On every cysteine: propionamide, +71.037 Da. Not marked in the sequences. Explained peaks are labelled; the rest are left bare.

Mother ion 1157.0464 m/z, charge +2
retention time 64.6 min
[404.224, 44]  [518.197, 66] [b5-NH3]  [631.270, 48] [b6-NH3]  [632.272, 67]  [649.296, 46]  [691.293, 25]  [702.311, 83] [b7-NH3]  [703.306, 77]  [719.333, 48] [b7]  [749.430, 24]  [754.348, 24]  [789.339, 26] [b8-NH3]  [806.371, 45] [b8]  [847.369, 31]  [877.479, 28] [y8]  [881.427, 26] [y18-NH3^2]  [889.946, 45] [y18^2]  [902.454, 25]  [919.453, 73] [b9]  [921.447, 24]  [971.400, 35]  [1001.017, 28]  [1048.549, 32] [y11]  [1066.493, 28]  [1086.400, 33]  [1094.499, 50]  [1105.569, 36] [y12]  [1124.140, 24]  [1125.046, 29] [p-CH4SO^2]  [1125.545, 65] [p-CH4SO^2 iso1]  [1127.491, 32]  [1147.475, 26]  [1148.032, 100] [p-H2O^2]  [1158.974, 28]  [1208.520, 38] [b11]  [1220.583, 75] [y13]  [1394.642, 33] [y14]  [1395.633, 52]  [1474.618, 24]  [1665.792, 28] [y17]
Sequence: QGEYGLASICN[Deamidated]GGGGASAM[Oxidation]LIQK
Probability: 0.90
Mods: deamidation on N11 and oxidation on M19
Molecular formula: C96H157N27O35S2
Intensity explained: 55%
Backbone bonds with an ion: 9 of 22
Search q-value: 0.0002
Precursor neutral mass: 2312.078 Da
Order taken from the database: Q1-G5, A16-K23

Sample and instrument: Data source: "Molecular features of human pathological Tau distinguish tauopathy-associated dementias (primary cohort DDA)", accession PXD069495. Organism of origin: Homo sapiens. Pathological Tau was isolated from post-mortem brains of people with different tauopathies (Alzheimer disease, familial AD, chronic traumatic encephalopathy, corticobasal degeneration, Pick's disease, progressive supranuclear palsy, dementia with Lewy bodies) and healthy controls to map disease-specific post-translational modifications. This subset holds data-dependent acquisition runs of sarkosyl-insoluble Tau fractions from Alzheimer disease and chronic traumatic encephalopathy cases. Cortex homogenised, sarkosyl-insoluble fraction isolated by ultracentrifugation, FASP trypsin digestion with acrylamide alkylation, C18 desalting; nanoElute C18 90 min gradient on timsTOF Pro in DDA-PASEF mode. Conditions of this sample: material: cerebral cortex; clinical group: chronic traumatic encephalopathy; extract: sarkosyl-insoluble fraction. Proteins were digested with trypsin. MS instrument: timsTOF Pro.